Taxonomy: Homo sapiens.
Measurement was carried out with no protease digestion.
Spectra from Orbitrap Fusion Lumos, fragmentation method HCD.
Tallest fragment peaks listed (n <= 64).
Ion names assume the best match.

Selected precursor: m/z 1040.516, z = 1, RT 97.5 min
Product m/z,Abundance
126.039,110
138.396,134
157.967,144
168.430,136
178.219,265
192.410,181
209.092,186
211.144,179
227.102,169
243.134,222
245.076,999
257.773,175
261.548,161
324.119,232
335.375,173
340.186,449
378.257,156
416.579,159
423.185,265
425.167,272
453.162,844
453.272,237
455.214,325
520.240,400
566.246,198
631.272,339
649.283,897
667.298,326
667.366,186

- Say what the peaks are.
  209.09 b2, 324.12 b3, 453.16 b4, 566.25 b5, 667.30 b6, 243.13 y2-H2O, 649.28 b6-H2O, 425.17 a4, 455.21 int(PDEL)

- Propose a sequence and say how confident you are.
  [Gln->pyro-Glu]-QPDELTLEL
Estimated confidence: firm

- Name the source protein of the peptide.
  Ephexin-1 (NGEF, Q8N5V2), residues 627 to 635.